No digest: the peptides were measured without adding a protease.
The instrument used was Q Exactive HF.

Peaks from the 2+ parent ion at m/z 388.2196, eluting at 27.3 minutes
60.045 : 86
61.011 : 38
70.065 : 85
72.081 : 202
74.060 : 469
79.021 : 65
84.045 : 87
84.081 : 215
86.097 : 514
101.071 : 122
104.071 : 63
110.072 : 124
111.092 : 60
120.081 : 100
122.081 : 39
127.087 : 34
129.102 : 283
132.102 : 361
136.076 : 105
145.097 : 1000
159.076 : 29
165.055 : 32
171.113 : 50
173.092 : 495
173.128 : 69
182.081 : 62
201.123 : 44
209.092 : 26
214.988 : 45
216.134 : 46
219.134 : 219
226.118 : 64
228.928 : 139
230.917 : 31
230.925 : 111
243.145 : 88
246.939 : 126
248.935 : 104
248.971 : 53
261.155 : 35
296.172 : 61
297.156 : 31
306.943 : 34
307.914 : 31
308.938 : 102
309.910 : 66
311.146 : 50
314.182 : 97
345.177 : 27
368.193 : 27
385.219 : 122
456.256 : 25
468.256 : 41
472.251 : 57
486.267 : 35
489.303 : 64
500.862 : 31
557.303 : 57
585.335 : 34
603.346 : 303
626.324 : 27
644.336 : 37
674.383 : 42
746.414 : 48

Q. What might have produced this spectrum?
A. TANKAASL, probability 0.99

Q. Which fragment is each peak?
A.
- immonium S, 60.045
- a1, 74.060
- immonium K-NH3, 84.081
- immonium L/I, 86.097
- y1, 132.102
- a2, 145.097
- internal AS, 159.076
- b2, 173.092
- y2-H2O, 201.123
- y2, 219.134
- internal NK, 243.145
- internal ANK, 314.182
- internal ANKA, 385.219
- b5-H2O, 468.256
- b5, 486.267
- y5, 489.303
- b6, 557.303
- y6-H2O, 585.335
- y6, 603.346
- b7-H2O, 626.324
- b7, 644.336
- y7, 674.383

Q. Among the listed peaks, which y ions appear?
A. y1, y2, y5, y6 and y7.

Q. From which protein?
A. Nucleotidyltransferase MB21D2 (MB21D2, Q8IYB1, Homo sapiens), residues 7 to 14.

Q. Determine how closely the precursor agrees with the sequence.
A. From the calculated m/z, 388.2191, an error of +1.4 ppm follows.